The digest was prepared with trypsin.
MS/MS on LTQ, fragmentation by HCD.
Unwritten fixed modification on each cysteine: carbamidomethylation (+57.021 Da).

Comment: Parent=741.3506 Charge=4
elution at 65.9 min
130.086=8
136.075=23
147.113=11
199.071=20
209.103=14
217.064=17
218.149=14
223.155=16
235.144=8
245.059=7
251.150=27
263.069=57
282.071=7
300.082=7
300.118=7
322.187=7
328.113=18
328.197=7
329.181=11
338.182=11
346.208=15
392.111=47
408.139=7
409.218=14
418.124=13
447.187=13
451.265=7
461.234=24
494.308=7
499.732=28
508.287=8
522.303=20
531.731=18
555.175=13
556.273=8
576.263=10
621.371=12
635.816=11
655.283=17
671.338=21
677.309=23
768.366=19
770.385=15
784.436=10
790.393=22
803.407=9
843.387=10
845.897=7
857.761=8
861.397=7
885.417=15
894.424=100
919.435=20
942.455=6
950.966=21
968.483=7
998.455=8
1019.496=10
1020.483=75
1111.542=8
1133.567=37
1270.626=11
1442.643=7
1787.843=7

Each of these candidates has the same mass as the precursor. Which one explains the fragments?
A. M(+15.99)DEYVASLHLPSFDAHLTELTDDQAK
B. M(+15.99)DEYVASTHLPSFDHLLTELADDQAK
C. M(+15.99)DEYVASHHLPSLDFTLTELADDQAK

Answer: A, M(+15.99)DEYVASLHLPSFDAHLTELTDDQAK. Ion matches (b and y): 25 for A, 11 for B and 12 for C.

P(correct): 99%
Fragment matches: y1-NH3 130.086, Imm-Y 136.075, y1 147.113, b2-CH4SO 199.071, internal AH 209.103, y2 218.149, internal LH-CO 223.155, b2-H2O 245.059, internal LH 251.150, b2 263.069, internal AHL 322.187, b3-CH4SO 328.113, y3-H2O 328.197, y3-NH3 329.181, internal SLH 338.182, y3 346.208, b3 392.111, internal DEY 408.139, internal ASLH 409.218, internal PSFD 447.187, internal SLHL 451.265, y4 461.234, b9^2 531.731, b4 555.175, y5 576.263, y11^2 635.816, internal PSFDAH 655.283, y12^2 671.338, y6 677.309, y21^3 770.385, y7 790.393, y22^3 803.407, y15^2 845.897, y23^3 857.761, b8-CH4SO 861.397, y16-H2O^2 885.417, y16^2 894.424, y8 919.435, y17-NH3^2 942.455, y17^2 950.966, b9-CH4SO 998.455, y18^2 1019.496, y9 1020.483, b10-CH4SO 1111.542, y10 1133.567, y11 1270.626, y16 1787.843